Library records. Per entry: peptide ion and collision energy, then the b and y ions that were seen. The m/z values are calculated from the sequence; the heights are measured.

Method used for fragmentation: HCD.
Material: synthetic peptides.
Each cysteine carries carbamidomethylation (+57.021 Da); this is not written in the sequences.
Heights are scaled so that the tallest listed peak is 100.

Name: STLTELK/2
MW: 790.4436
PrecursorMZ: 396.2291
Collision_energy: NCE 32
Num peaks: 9
147.1128 100 y1
189.0870 40 b2
260.1969 89 y2
302.1892 3 y5++
389.2395 24 y3
490.2871 77 y4
603.3712 60 y5
645.3454 3 b6
704.4189 8 y6

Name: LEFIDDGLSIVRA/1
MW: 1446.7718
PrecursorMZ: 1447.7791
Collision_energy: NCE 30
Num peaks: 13
243.1339 2 b2
246.1561 2 y2
345.2245 2 y3
390.2024 3 b3
458.3085 2 y4
545.3406 1 y5
715.4461 100 y7
790.3618 3 b7
830.4730 40 y8
945.5000 3 y9
990.4778 3 b9
1205.6525 12 y11
1358.7314 6 b12

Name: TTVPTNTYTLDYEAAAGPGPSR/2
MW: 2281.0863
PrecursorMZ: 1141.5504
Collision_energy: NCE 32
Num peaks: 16
203.1026 12 b2
513.2780 23 y5
570.2994 43 y6
641.3365 24 y7
712.3737 19 y8
783.4108 28 y9
912.4534 24 y10
990.9685 19 y19++
1075.5167 60 y11
1190.5437 52 y12
1303.6277 57 y13
1404.6754 100 y14
1567.7388 45 y15
1668.7864 29 y16
1782.8293 17 y17
1980.9298 20 y19

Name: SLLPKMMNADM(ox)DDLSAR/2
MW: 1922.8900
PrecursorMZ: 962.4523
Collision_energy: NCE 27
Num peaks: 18
175.1190 2 y1
201.1234 10 b2
314.2074 4 b3
333.1881 2 y3
446.2722 8 y4
561.2991 7 y5
670.3956 2 b6
757.3258 2 y13++
805.8522 100 y14++
823.3615 2 y7
862.3942 15 y15++
915.4791 1 b8
938.3884 2 y8
1123.4684 4 y10
1254.5089 5 y11
1363.6055 2 b12
1385.5494 7 y12
1610.6971 5 y14

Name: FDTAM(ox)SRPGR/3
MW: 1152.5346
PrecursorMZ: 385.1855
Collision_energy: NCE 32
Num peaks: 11
175.1190 36 y1
232.1404 3 y2
243.1508 10 y4++
263.1026 26 b2
286.6668 18 y5++
329.1932 52 y3
360.1845 9 y6++
395.7031 27 y7++
446.2269 100 y8++
503.7404 84 y9++
572.3263 3 y5

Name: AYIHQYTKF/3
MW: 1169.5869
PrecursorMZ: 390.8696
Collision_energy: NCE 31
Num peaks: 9
166.0863 99 y1
235.1077 14 b2
294.1812 64 y2
395.2289 28 y3
412.2085 100 y6++
468.7505 22 y7++
558.2922 17 y4
686.3508 30 y5
823.4097 34 y6

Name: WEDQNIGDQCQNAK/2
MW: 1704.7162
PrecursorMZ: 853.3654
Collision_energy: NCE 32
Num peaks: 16
147.1128 7 y1
218.1499 8 y2
316.1292 15 b2
332.1928 18 y3
431.1561 8 b3
460.2514 7 y4
620.2820 20 y5
673.2576 6 b5
748.3406 11 y6
786.3417 7 b6
863.3676 9 y7
920.3890 100 y8
1033.4731 22 y9
1147.5160 22 y10
1275.5746 5 y11
1390.6016 16 y12

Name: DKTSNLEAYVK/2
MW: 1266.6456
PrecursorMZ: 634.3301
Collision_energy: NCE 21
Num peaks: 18
147.1128 40 y1
244.1292 67 b2
246.1812 18 y2
345.1768 22 b3
432.2089 8 b4
480.2816 25 y4
546.2518 8 b5
576.8166 69 y10++
609.3243 30 y5
659.3359 12 b6
722.4083 11 y6
788.3785 11 b7
836.4512 13 y7
859.4156 11 b8
923.4833 48 y8
1022.4789 14 b9
1024.5310 100 y9
1121.5474 14 b10

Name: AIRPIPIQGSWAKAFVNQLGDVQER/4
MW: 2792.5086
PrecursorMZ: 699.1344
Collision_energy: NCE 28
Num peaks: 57
175.1190 3 y1
185.1284 1 b2
266.1479 1 y4++
304.1616 3 y2
323.6614 1 y5++
324.7132 25 b6++
341.2296 6 b3
352.1721 1 y6++
381.2552 4 b7++
408.7141 5 y7++
432.2201 9 y3
438.2823 1 b4
445.2845 13 b8++
472.7434 2 y8++
473.7953 7 b9++
497.2928 1 b14+++
517.3113 7 b10++
529.7649 2 y9++
531.2885 13 y4
546.3156 1 b15+++
551.3664 33 b5
579.3384 1 b16+++
610.3510 2 b11++
617.3527 4 b17+++
645.8695 2 b12++
646.3155 10 y5
660.0389 10 b18+++
697.7336 2 b19+++
703.3369 100 y6
709.9170 1 b13++
745.4355 7 b14++
748.3904 1 y20+++
752.3994 2 y13++
761.5032 19 b7
787.9179 4 y14++
816.4210 22 y7
818.4360 2 y22+++
818.9697 11 b15++
868.5040 10 b16++
880.9576 3 y15++
889.5618 5 b8
924.4736 2 y16++
925.5254 10 b17++
944.4796 7 y8
946.5833 2 b9
952.9843 9 y17++
989.5547 13 b18++
1017.0136 3 y18++
1033.6152 4 b10
1058.5225 2 y9
1073.5557 1 y19++
1132.1210 1 b21++
1157.5909 1 y10
1219.6946 1 b11
1290.7317 2 b12
1304.6593 1 y11
1375.6964 1 y12

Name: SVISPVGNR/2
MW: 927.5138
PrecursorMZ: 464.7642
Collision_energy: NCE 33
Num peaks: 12
175.1190 7 y1
187.1077 48 b2
271.6559 46 y5++
289.1619 1 y2
300.1918 8 b3
315.1719 6 y6++
346.1833 16 y3
387.2238 4 b4
445.2518 14 y4
542.3045 89 y5
629.3365 100 y6
742.4206 83 y7

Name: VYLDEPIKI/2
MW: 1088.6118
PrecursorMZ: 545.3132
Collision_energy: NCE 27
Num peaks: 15
132.1019 3 y1
260.1969 15 y2
263.1390 43 b2
376.2231 3 b3
414.2473 2 y7++
470.3337 18 y4
491.2500 2 b4
495.7790 4 y8++
599.3763 12 y5
620.2926 3 b5
714.4033 32 y6
717.3454 1 b6
827.4873 100 y7
830.4294 3 b7
990.5506 34 y8

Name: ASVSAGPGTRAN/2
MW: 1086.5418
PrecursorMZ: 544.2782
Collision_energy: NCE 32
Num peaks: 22
133.0608 1 y1
159.0764 12 b2
258.1448 7 b3
308.1641 15 y6++
336.6748 13 y7++
345.1768 14 b4
360.1990 2 y3
372.1934 3 y8++
415.7094 6 y9++
416.2140 6 b5
461.2467 3 y4
465.2436 9 y10++
473.2354 2 b6
508.7596 1 y11++
518.2681 6 y5
615.3209 56 y6
627.3097 1 b8
672.3423 100 y7
743.3795 54 y8
830.4115 62 y9
884.4584 1 b10
929.4799 6 y10

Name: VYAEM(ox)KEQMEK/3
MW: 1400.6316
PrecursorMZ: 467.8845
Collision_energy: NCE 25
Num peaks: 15
147.1128 3 y1
263.1390 11 b2
276.1554 1 y2
334.1761 1 b3
396.6996 1 y6++
407.1959 1 y3
470.2173 9 y7++
534.7386 7 y8++
535.2545 4 y4
570.2572 100 y9++
651.7889 63 y10++
664.2971 3 y5
792.3920 2 y6
939.4274 2 y7
1068.4700 1 y8

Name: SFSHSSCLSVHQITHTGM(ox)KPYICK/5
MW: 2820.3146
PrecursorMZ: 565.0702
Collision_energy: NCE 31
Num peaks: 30
147.1128 69 y1
235.1077 53 b2
307.1435 91 y2
340.6754 47 y5++
397.1503 4 b7++
420.2275 32 y3
459.1987 22 b4
497.2084 12 b9++
506.7513 20 y8++
557.2752 49 y9++
577.2886 80 y14+++
583.2908 30 y4
610.3114 40 y15+++
625.8046 58 y10++
639.3221 57 y16+++
677.0168 17 y17+++
680.3436 100 y5
714.6667 8 b19+++
730.3604 58 y18+++
732.8705 17 y12++
735.8433 17 b13++
759.3710 11 y19+++
788.3817 52 y20+++
793.2933 24 b7
796.8998 18 y13++
801.3721 9 b21+++
808.4386 13 y6
865.4293 19 y14++
993.4095 14 b9
1015.0215 8 y17++